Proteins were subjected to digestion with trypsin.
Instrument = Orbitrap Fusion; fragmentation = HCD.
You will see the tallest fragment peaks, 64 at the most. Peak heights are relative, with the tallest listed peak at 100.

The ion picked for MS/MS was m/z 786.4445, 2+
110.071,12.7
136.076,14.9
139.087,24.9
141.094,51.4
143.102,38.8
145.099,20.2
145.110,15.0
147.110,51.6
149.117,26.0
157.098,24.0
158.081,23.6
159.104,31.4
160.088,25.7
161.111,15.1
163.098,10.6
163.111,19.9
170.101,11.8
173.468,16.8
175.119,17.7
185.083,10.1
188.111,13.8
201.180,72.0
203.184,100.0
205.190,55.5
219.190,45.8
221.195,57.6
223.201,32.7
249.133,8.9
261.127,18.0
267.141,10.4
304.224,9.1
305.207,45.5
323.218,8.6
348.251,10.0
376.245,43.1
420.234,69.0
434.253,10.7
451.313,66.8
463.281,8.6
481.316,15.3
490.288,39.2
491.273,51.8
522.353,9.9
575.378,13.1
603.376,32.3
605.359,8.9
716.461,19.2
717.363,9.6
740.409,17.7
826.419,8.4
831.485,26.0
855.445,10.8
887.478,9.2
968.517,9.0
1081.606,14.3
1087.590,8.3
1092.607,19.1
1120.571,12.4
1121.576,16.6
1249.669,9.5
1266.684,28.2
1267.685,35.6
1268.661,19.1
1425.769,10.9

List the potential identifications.
[iTRAQ8plex]-DAPELGYAK[iTRAQ8plex] (98%)

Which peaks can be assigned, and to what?
136.08  imm Y
305.21  cleaved tag
420.23  b1
451.31  y1
463.28  a2
491.27  b2
522.35  y2
717.36  b4
887.48  b6
1081.61  y7
1121.58  b8